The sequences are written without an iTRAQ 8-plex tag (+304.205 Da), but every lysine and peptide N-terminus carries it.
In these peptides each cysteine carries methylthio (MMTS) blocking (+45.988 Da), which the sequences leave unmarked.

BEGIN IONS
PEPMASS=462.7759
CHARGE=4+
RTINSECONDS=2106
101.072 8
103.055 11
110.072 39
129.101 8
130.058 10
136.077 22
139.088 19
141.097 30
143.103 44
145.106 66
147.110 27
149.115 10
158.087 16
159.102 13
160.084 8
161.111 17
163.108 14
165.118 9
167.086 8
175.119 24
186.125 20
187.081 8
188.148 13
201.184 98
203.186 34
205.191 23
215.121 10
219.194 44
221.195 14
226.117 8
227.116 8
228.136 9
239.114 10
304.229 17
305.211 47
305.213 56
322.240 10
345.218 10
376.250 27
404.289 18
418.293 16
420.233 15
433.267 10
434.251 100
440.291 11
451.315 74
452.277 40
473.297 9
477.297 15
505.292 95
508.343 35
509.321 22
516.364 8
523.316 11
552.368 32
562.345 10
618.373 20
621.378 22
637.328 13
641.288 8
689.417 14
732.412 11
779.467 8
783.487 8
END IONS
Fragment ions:
* 451.315 = y1 +K
* 552.368 = y2 +T
* 689.417 = y3 +H
* 345.218 = y3 2+
* 434.251 = b1 +E
* 505.292 = b2 +A
* 618.373 = b3 +L
* 732.412 = b4 +N
* 477.297 = a2
* 110.072 = imm(H)
* 305.211 = cleaved tag
Interpretation: EALNVINTHTK [firm]
Chemical formula: C67[13C]14H138N22[15N]2O24
Monoisotopic mass: 1847.0726 Da
Mass error: +1.0 ppm
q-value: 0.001
From protein: Signal recognition particle subunit SRP72 (SRP72, O76094)
Residues the ladder does not order: V5-T8

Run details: This one is from Homo sapiens. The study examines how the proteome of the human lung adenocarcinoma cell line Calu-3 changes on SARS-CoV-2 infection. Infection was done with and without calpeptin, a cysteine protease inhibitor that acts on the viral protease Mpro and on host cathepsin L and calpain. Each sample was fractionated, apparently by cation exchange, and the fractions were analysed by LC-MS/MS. Sample conditions: strain: Calu-3; material: cells. Protein cleavage by trypsin. Instrument: TripleTOF 5600.